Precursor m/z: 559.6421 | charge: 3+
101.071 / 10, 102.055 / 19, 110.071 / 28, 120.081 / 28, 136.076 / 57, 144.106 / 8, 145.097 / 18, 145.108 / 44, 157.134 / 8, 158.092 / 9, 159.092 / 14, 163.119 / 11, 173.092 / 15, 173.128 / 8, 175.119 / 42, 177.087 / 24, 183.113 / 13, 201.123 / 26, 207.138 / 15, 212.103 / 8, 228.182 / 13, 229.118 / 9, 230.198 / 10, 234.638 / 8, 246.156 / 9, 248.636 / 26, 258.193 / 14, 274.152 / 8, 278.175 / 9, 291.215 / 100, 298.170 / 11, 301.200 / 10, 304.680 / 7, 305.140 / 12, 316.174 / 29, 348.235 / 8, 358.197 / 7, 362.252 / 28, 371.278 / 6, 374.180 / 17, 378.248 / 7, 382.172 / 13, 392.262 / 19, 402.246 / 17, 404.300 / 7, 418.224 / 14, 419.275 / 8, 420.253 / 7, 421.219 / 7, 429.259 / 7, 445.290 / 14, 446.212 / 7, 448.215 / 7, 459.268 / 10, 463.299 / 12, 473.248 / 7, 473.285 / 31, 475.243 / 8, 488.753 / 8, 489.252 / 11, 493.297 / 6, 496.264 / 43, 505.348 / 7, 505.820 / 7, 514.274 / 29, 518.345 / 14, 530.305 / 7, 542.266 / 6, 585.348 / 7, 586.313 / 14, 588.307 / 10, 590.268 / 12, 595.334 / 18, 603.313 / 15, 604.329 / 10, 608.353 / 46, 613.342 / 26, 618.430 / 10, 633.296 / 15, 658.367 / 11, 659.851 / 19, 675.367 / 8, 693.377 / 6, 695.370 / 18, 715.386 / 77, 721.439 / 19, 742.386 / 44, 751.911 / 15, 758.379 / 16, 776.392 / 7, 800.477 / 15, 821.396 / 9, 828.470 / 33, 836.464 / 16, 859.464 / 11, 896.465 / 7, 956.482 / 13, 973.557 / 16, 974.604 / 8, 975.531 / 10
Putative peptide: (itraq4)-GNPTVEVDLYT(-h2o)AK(itraq4)
Match confidence: fairly high, 85%
Not ruled out: n/a
Formula: C70[13C]6H121N17[15N]2O23
Intensity explained: 35%
Stretches of unproven order: G1-N2, P3-T4
Fragment annotation: 291.215 is y1, 362.252 is y2, 445.290 is y3, 608.353 is y4, 304.680 is y4^2, 721.439 is y5, 836.464 is y6, 316.174 is b2, 514.274 is b4, 613.342 is b5, 742.386 is b6, 956.482 is b8, 459.268 is y7-H2O^2, 496.264 is b4-H2O, 595.334 is b5-H2O, 585.348 is a5, 102.055 is immonium E, 136.076 is immonium Y, 145.108 is cleaved tag

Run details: Origin (species): Mus musculus. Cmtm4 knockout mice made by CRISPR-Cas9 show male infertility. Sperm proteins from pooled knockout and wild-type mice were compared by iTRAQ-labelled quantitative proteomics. Sample details: material: sperm; itraq mix: Cmtm4 knockout and wild type. The proteins were cleaved with trypsin. Analysis was carried out on Q Exactive.